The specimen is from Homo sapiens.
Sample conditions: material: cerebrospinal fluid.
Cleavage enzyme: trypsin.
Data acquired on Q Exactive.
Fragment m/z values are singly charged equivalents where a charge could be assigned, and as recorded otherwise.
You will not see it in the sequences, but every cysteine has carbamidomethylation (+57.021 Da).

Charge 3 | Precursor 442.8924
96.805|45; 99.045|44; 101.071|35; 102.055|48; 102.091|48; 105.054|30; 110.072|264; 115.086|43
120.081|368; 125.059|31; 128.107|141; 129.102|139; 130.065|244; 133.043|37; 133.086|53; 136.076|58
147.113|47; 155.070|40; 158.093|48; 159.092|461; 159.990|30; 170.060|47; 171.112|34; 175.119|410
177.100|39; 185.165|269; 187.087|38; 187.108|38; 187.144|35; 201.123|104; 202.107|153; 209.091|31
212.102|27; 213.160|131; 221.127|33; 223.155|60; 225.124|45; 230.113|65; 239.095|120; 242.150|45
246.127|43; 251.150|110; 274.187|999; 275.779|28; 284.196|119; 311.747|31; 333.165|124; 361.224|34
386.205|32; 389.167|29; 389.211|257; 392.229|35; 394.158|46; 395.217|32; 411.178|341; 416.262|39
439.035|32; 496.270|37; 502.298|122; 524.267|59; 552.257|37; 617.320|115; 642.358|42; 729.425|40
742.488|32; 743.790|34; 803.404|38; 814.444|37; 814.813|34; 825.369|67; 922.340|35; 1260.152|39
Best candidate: CLHIWDLDVR (99%)
Modifications: only the fixed ones
Precursor mass error: +0.2 ppm
Share of listed intensity explained: 50%
Organism: Homo sapiens
Observed mass: 1325.655 Da
Order taken from the database: C1-H3
Marked peaks: {"110.072": "imm H", "133.043": "a1", "158.093": "y1-NH3", "159.092": "imm W", "175.119": "y1", "223.155": "int LH-CO", "246.127": "a2", "251.150": "int LH", "274.187": "y2", "389.211": "y3", "411.178": "b3", "496.270": "a4", "502.298": "y4", "524.267": "b4", "552.257": "int HIWD", "617.320": "y5", "803.404": "y6", "825.369": "b6"}